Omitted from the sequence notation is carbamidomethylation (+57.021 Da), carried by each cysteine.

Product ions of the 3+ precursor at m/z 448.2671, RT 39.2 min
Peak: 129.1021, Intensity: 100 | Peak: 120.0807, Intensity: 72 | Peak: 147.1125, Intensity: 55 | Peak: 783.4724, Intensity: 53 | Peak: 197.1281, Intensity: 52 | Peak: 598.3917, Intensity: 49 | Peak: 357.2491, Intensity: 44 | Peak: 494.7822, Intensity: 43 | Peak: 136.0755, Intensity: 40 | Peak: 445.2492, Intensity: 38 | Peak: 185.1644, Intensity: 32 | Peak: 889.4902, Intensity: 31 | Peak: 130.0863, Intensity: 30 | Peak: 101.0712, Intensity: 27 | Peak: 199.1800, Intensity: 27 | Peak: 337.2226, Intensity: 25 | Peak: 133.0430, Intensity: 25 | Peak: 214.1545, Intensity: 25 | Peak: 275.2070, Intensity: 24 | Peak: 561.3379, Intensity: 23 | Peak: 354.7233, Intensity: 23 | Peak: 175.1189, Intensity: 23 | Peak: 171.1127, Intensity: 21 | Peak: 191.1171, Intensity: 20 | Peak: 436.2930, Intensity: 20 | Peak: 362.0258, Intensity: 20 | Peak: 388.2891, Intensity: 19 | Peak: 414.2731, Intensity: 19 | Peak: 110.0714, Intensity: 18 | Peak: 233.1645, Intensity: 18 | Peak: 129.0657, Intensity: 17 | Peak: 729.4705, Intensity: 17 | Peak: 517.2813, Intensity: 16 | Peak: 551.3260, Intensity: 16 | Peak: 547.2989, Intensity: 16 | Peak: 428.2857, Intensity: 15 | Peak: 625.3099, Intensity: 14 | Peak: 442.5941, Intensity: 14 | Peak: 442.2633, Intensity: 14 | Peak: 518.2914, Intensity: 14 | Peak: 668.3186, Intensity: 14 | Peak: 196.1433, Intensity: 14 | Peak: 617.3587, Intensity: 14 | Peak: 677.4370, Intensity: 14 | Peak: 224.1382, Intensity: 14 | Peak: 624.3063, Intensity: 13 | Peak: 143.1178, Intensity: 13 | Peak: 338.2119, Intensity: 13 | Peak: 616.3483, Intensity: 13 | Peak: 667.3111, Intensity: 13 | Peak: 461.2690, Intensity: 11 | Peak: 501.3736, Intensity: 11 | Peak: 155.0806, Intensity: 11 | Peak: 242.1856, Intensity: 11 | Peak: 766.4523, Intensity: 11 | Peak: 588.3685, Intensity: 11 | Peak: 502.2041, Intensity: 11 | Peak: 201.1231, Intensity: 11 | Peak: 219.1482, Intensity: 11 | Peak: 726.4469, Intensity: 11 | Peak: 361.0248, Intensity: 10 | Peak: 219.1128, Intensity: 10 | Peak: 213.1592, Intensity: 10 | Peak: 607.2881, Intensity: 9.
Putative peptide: QIIVCNNLIKK
Posterior probability: 99%
Chemical formula: C59H107N17O16S
Monoisotopic mass: 1341.7802 Da
Intensity explained: 41%
Bond coverage: 7 of 10
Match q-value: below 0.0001
Order not shown by the fragments: Q1-I2, C5-N7
Fragment ions:
Peak: 129.1021, Intensity: 100 y1-H2O | Peak: 120.0807, Intensity: 72 ? | Peak: 147.1125, Intensity: 55 y1 | Peak: 783.4724, Intensity: 53 ? | Peak: 197.1281, Intensity: 52 ? | Peak: 598.3917, Intensity: 49 y5-NH3 | Peak: 357.2491, Intensity: 44 ? | Peak: 494.7822, Intensity: 43 y8^2 | Peak: 136.0755, Intensity: 40 ? | Peak: 445.2492, Intensity: 38 y7^2 | Peak: 185.1644, Intensity: 32 ? | Peak: 889.4902, Intensity: 31 y7 | Peak: 130.0863, Intensity: 30 y1-NH3 | Peak: 101.0712, Intensity: 27 a1 | Peak: 199.1800, Intensity: 27 ? | Peak: 337.2226, Intensity: 25 b3-H2O | Peak: 133.0430, Intensity: 25 imm. C(cam) | Peak: 214.1545, Intensity: 25 a2 | Peak: 275.2070, Intensity: 24 y2 | Peak: 561.3379, Intensity: 23 ? | Peak: 354.7233, Intensity: 23 ? | Peak: 175.1189, Intensity: 23 ? | Peak: 171.1127, Intensity: 21 ? | Peak: 191.1171, Intensity: 20 ? | Peak: 436.2930, Intensity: 20 b4-H2O | Peak: 362.0258, Intensity: 20 ? | Peak: 388.2891, Intensity: 19 y3 | Peak: 414.2731, Intensity: 19 ? | Peak: 110.0714, Intensity: 18 ? | Peak: 233.1645, Intensity: 18 ? | Peak: 129.0657, Intensity: 17 ? | Peak: 729.4705, Intensity: 17 ? | Peak: 517.2813, Intensity: 16 ? | Peak: 551.3260, Intensity: 16 y9^2 | Peak: 547.2989, Intensity: 16 ? | Peak: 428.2857, Intensity: 15 ? | Peak: 625.3099, Intensity: 14 ? | Peak: 442.5941, Intensity: 14 parent-NH3^3 | Peak: 442.2633, Intensity: 14 parent-H2O^3 | Peak: 518.2914, Intensity: 14 ? | Peak: 668.3186, Intensity: 14 ? | Peak: 196.1433, Intensity: 14 ? | Peak: 617.3587, Intensity: 14 ? | Peak: 677.4370, Intensity: 14 ? | Peak: 224.1382, Intensity: 14 b2-H2O | Peak: 624.3063, Intensity: 13 ? | Peak: 143.1178, Intensity: 13 ? | Peak: 338.2119, Intensity: 13 ? | Peak: 616.3483, Intensity: 13 ? | Peak: 667.3111, Intensity: 13 ? | Peak: 461.2690, Intensity: 11 ? | Peak: 501.3736, Intensity: 11 y4 | Peak: 155.0806, Intensity: 11 ? | Peak: 242.1856, Intensity: 11 ? | Peak: 766.4523, Intensity: 11 ? | Peak: 588.3685, Intensity: 11 ? | Peak: 502.2041, Intensity: 11 internal CNNL | Peak: 201.1231, Intensity: 11 ? | Peak: 219.1482, Intensity: 11 ? | Peak: 726.4469, Intensity: 11 ? | Peak: 361.0248, Intensity: 10 ? | Peak: 219.1128, Intensity: 10 ? | Peak: 213.1592, Intensity: 10 ? | Peak: 607.2881, Intensity: 9 ?.
Further peaks fit a co-eluting peptide: LGQGLAPIK (2+), giving 171.1127 (b2), 357.2491 (y3), 428.2857 (y4), 726.4469 (y7), 783.4724 (y8)

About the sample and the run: The biological source of the sample is Nasonia vitripennis. Proteolytic enzyme: trypsin. Mass spectrometer used: Q Exactive HF.